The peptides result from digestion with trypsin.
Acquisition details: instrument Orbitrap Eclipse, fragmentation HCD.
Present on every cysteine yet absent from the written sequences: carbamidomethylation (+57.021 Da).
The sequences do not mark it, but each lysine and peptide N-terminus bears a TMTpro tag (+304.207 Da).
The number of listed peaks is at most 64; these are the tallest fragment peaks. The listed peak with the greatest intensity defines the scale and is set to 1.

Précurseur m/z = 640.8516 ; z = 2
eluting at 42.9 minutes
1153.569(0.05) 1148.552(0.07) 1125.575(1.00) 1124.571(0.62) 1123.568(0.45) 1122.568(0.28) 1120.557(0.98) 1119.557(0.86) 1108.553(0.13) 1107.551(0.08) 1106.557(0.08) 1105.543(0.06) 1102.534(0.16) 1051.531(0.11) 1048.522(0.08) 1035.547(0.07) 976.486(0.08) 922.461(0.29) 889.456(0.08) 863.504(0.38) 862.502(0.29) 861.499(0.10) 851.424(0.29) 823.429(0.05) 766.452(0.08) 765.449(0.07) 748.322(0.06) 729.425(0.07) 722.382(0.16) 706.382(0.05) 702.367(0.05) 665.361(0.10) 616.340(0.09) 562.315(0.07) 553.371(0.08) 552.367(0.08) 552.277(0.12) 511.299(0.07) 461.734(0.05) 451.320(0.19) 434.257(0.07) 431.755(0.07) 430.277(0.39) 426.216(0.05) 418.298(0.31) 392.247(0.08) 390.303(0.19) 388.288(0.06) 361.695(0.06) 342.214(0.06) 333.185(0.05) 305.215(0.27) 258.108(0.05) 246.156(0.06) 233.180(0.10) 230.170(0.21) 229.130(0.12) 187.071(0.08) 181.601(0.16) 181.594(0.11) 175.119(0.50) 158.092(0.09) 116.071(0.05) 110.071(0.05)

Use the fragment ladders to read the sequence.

In neutral form, the 2+ precursor at m/z 640.8516 has a mass of 1279.689 Da.

Reading the y ions from the C-terminus, with water plus a proton (19.018) as the start:
y1 175.119: +156.101 = R
y2 246.156: +71.037 = A
y4 430.277: +184.121 = possibly A + L/I
y? 616.340: +186.063 = possibly W, or A + D, or E + G
y? 729.425: +113.085 = L/I
y? 889.456: +160.031 = C(+57.02)
MH+ - last y ion: 391.24 = S with the terminal +304.21

In the b series, reading runs from the N-terminus and begins at a proton (1.007):
b1 392.247: +391.240 = S with the terminal +304.21
b2 552.277: +160.030 = C(+57.02)
b3 665.361: +113.084 = L/I
b4 722.382: +57.021 = G
b5 851.424: +129.042 = E
b6 922.461: +71.037 = A
b7 1035.547: +113.086 = L/I
MH+ - H2O - last b ion: 227.14 = possibly A + R, or L/I + N, or Q + V

Answer: the peptide is SCLGEALAR, with calculated mass 1279.688 Da. The masses do not tell L from I, so that choice is not read from the ladders.

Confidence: 98%
Peak labels:
175.119 → y1
246.156 → y2
430.277 → y4
616.340 → y6
729.425 → y7
889.456 → y8
392.247 → b1
552.277 → b2
665.361 → b3
722.382 → b4
851.424 → b5
922.461 → b6
1035.547 → b7
158.092 → y1-NH3
229.130 → y2-NH3
342.214 → y3-NH3
823.429 → a5
258.108 → int(GEA)
305.215 → whole tag